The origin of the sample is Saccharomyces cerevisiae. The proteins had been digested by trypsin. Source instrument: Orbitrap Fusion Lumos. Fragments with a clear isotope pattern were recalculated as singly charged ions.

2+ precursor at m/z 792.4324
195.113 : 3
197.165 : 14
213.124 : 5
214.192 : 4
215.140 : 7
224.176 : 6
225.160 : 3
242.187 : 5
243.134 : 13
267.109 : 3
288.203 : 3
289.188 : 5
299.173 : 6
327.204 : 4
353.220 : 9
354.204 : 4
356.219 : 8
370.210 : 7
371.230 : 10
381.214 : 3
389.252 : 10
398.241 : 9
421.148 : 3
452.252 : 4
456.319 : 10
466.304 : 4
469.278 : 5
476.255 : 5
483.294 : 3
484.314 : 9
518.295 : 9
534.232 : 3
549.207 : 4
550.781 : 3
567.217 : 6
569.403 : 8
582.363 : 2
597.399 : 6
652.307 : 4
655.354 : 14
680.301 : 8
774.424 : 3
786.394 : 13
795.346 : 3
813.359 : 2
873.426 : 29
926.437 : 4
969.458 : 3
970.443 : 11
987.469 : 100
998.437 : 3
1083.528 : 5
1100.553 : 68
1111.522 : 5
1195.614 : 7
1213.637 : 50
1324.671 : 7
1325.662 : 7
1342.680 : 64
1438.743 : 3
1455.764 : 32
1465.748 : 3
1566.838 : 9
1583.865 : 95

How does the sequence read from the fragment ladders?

Precursor m/z 792.4324 at 2+ works out to 1582.850 Da neutral mass.

Stepping through the y ions from the C-terminus, beginning from water plus a proton (19.018):
y2 288.203: +269.185 = perhaps L/I + R (order unknown)
y3 389.252: +101.049 = T
y4 518.295: +129.043 = E
y5 655.354: +137.059 = H
y6 786.394: +131.040 = M
y7 873.426: +87.032 = S
y8 987.469: +114.043 = N
y9 1100.553: +113.084 = L/I
y10 1213.637: +113.084 = L/I
y11 1342.680: +129.043 = E
y12 1455.764: +113.084 = L/I
Last y ion to MH+: 128.09 = K

With a proton (1.007) as the starting point, the b ladder from the N-terminus reads:
b2 242.187: +241.180 = perhaps K + L/I (order unknown)
b3 371.230: +129.043 = E
b4 484.314: +113.084 = L/I
b5 597.399: +113.085 = L/I
b(n) 1195.614: +598.215 = a gap, not read here
Last b ion to whole peptide (MH+, less water): 370.23 = a gap, not read here

So far the sequence reads KLELLNSMHET{269.185}, with masses in place of the unread parts. Read L as L or I.

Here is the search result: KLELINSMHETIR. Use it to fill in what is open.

IR accounts for the 269.185 gap (calc. 269.185).
Calculated mass 1582.850 Da; observed 1582.850 Da.

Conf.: confident
Fragment ions: 214.192 a2, 215.140 internal TI, 224.176 b2-H2O, 225.160 b2-NH3, 242.187 b2, 243.134 internal LE, 267.109 internal HE, 288.203 y2, 353.220 b3-H2O, 354.204 b3-NH3, 356.219 internal LEL, 371.230 b3, 389.252 y3, 456.319 a4, 466.304 b4-H2O, 484.314 b4, 518.295 y4, 550.781 y9^2, 569.403 a5, 597.399 b5, 655.354 y5, 786.394 y6, 873.426 y7, 969.458 y8-H2O, 970.443 y8-NH3, 987.469 y8, 1083.528 y9-NH3, 1100.553 y9, 1195.614 b10, 1213.637 y10, 1324.671 y11-H2O, 1325.662 y11-NH3, 1342.680 y11, 1438.743 y12-NH3, 1455.764 y12, 1583.865 precursor